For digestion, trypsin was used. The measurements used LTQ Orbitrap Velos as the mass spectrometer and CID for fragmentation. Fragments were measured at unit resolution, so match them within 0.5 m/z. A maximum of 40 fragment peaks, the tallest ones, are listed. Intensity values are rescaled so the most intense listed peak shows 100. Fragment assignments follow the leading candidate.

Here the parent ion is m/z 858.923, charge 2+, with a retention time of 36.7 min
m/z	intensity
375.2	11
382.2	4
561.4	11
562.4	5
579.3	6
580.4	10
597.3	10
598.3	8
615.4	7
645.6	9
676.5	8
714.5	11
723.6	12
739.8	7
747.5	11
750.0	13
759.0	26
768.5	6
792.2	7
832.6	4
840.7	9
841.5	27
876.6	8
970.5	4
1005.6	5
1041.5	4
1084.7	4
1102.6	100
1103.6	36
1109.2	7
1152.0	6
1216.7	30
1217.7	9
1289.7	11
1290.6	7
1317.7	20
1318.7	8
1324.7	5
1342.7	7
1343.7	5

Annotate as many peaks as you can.
375.2: y3, 382.2: b5-18, 561.4: y5, 562.4: y5 M+1, 597.3: b7-18, 615.4: b7, 676.5: y6, 714.5: y14-18^2, 723.6: y14^2, 747.5: y7, 750.0: y15-18^2, 759.0: y15^2, 841.5: b9, 876.6: y8, 970.5: b10, 1005.6: y9, 1041.5: b11, 1084.7: y10-18, 1102.6: y10, 1103.6: y10 M+1, 1216.7: y11, 1217.7: y11 M+1, 1317.7: y12, 1318.7: y12 M+1, 1324.7: b14-18, 1342.7: b14, 1343.7: b14 M+1

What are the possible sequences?
1) SLAGATNPEEADSVSIR (confidence 99%)

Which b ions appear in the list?
b7, b9, b10, b11 and b14.

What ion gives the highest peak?
Assignment for m/z 1102.6: y10, i.e. the last 10 residues (PEEADSVSIR), charge 1+.

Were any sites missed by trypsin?
None.